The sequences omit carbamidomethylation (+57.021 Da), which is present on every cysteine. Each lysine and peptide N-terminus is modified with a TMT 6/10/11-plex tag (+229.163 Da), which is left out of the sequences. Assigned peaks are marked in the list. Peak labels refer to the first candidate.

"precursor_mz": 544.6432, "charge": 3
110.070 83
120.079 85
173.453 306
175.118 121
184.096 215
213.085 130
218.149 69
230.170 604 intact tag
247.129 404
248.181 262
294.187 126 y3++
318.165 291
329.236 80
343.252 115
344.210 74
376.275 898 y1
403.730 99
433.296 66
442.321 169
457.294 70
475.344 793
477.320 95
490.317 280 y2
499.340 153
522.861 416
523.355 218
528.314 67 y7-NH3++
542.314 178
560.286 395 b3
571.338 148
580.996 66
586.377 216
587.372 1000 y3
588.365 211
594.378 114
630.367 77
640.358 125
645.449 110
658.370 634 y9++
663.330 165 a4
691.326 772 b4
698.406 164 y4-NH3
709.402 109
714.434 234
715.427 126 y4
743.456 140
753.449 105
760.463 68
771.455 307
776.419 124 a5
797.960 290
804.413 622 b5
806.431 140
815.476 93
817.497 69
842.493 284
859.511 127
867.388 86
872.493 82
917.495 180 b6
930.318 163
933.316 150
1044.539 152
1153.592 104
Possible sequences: {"SENMLLQPNK": "99%"}
Molecular formula: C65[13C]8H124N16[15N]2O21S; Monoisotopic mass: 1630.9118 Da; Bonds covered: 8 of 9; Observed mass: 1630.908 Da; Stretches of unproven order: E2-N3

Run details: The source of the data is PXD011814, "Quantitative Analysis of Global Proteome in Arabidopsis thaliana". The origin of the sample is Arabidopsis thaliana. Sample conditions: material: seedling. Digestion enzyme: trypsin. Spectra from Q Exactive, fragmentation method HCD.